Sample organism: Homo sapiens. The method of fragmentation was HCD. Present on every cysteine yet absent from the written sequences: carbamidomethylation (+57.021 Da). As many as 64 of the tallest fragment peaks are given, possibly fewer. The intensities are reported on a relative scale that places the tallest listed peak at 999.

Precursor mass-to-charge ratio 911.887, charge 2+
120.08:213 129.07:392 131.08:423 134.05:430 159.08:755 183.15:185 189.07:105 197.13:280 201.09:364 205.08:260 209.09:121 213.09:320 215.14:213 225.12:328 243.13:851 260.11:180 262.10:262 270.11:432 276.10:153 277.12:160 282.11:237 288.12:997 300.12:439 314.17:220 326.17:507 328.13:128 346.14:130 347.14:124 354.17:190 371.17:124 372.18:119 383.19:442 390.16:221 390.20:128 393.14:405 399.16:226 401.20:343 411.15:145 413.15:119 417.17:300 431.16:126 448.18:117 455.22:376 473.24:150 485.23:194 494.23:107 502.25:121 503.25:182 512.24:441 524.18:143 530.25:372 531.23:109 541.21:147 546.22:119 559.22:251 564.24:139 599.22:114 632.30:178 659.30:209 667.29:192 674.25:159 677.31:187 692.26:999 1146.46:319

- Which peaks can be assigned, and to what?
  134.05: y1 +D | 205.08: y2 +A | 262.10: y3 +G | 393.14: y4 +M | 692.26: y7 +PDS | 1146.46: y11 | 159.08: b2 +SA | 288.12: b3 +E | 401.20: b4 +L | 530.25: b5 +E | 677.31: b6 +F | 674.25: y7-H2O | 270.11: b3-H2O | 383.19: b4-H2O | 512.24: b5-H2O | 659.30: b6-H2O | 131.08: a2 | 502.25: a5 | 129.07: int(GA) | 189.07: int(MG) | 201.09: int(AE) | 213.09: int(PD) | 215.14: int(EL-CO) | 225.12: int(EL-H2O) | 243.13: int(EL) | 260.11: int(MGA) | 276.10: int(SMG) | 277.12: int(EF) | 282.11: int(PDS-H2O) | 300.12: int(PDS) | 314.17: int(AEL) | 326.17: int(PLD) | 347.14: int(SMGA) | 390.20: int(LEF) | 431.16: int(PDSM) | 455.22: int(PLDE) | 473.24: int(FPLD) | 559.22: int(PDSMGA) | 667.29: int(PLDEPD) | 120.08: immonium F

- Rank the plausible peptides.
  SAELEFPLDEPDSMGAD
Assignment confidence: 99%

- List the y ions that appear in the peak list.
  y1, y2, y3, y4, y7 and y11.

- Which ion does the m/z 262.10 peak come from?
  m/z 262.10 is due to y3, that is, the last 3 residues (GAD), charge 1+.

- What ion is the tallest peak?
  Assignment for m/z 692.26: y7, i.e. the last 7 residues (PDSMGAD), charge 1+.